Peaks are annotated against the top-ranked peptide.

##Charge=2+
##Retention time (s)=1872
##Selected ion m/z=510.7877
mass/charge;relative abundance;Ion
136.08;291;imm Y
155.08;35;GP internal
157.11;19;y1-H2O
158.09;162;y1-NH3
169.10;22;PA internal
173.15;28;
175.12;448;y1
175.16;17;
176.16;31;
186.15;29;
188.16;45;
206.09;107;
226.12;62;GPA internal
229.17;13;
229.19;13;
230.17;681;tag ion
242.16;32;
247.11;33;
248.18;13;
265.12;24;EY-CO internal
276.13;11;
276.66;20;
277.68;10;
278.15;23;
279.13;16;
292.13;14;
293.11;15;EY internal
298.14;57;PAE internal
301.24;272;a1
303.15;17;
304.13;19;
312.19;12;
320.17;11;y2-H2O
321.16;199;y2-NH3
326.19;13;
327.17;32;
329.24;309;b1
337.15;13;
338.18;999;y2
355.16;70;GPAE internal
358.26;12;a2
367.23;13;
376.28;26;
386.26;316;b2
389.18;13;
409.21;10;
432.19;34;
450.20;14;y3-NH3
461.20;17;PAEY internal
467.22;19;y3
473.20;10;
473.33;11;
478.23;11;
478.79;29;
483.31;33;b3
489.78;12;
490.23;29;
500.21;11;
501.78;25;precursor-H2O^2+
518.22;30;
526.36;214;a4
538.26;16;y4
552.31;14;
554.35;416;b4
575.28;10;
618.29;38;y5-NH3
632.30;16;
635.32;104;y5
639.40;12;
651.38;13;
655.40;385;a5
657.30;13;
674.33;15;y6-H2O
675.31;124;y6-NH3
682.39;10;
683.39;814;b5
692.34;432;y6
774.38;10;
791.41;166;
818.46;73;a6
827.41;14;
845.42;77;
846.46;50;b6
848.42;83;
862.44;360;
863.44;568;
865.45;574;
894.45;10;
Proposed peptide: [+229.1629]-VGPAEYR (almost certain)
Modified residues: a TMT 6/10/11-plex tag on the N-terminus
Molecular formula: C43[13C]4H74N11[15N]O13
Calculated mass: 1019.5603 Da
Precursor mass error: +0.6 ppm
Bonds covered: 6 of 6
Observed mass: 1019.561 Da
Residues whose order the peaks leave open: none

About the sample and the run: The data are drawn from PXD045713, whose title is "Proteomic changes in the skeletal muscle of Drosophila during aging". Sample: Drosophila melanogaster. Conditions of this sample: run type: fraction series; strain: w1118; material: thorax (skeletal muscle), male; mixed conditions: age 1 week and 8 weeks; fraction: 12. Proteins were proteolysed with trypsin. Recorded with HCD fragmentation (instrument: Orbitrap Fusion).